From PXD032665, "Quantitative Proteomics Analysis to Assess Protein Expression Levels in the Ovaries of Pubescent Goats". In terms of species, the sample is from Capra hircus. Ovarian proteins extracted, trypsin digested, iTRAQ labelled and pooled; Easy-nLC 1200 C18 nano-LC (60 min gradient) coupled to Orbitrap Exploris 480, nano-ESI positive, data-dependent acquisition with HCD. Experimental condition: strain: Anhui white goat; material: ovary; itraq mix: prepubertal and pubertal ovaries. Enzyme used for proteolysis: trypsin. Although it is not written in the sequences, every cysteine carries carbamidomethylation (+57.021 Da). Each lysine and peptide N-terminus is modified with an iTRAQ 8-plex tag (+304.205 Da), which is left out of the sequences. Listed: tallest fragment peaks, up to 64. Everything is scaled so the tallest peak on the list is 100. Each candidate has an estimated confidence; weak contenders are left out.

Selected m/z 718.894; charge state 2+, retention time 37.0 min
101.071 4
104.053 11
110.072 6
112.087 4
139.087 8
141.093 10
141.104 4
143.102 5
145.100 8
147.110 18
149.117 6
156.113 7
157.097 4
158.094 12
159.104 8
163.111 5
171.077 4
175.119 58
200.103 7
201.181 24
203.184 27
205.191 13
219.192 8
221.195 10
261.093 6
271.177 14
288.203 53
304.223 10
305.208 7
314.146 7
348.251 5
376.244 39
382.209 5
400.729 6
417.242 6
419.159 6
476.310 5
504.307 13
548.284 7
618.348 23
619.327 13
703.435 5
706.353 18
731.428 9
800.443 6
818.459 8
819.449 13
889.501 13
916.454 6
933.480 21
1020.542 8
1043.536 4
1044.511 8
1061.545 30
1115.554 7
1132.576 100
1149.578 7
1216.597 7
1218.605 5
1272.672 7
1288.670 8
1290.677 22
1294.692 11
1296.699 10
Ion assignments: 101.071 = Imm-Q | 104.053 = Imm-M | 112.087 = Imm-R-NH3 | 158.094 = y1-NH3 | 175.119 = y1 | 271.177 = y2-NH3 | 288.203 = y2 | 348.251 = a1 | 376.244 = b1 | 417.242 = y3 | 419.159 = int. SAME | 476.310 = a2 | 504.307 = b2 | 548.284 = y4 | 618.348 = b3 | 619.327 = y5 | 703.435 = a4 | 706.353 = y6 | 731.428 = b4 | 800.443 = b5-H2O | 818.459 = b5 | 819.449 = y7 | 889.501 = b6 | 916.454 = y8-NH3 | 933.480 = y8 | 1020.542 = b7 | 1043.536 = y9-H2O | 1044.511 = y9-NH3 | 1061.545 = y9 | 1132.576 = b8-NH3 | 1149.578 = b8
Best match: AQNLSAMEIR
Est. probability: 99%
Modified residues: only the fixed ones
Elemental formula: C53[13C]7H105N18[15N]O19S
Share of listed intensity explained: 64%
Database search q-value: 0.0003
Protein match: Isoleucine--tRNA ligase, mitochondrial (IARS2, A0A452FRE1)
Neutral mass: 1435.773 Da